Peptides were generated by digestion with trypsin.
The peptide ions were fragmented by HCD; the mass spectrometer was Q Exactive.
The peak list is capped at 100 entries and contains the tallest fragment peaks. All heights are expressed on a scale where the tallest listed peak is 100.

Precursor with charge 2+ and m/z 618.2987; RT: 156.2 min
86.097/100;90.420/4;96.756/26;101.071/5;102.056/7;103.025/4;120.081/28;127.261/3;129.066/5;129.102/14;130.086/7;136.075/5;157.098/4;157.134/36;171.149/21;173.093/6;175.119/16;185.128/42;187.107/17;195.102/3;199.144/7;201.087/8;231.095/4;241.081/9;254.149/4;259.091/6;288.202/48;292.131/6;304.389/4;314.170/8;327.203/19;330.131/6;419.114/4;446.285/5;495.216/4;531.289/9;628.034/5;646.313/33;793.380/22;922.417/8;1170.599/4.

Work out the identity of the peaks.
y1 = 175.119, y2 = 288.202, y5 = 531.289, y6 = 646.313, y7 = 793.380, y8 = 922.417, b2 = 185.128, b3 = 314.170, a2 = 157.134, internal-GA-CO = 101.071, internal-GA = 129.066, internal-AE-CO = 173.093, internal-AE = 201.087, internal-EE-CO = 231.095, internal-EE-H2O = 241.081, internal-EE = 259.091, internal-AEE = 330.131, imm L/I = 86.097, imm E = 102.056, imm F = 120.081

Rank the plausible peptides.
LAEEFN(deam)GADLR, probability 0.99

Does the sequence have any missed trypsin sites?
The peptide contains none.

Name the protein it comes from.
AAA+ ATPase domain-containing protein (TRIADDRAFT_63181, B3RLH5, Trichoplax adhaerens), residues 332 to 342.

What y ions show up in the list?
y1, y2, y5, y6, y7 and y8.

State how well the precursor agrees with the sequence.
Calculated m/z 618.2988 implies an error of -0.1 ppm.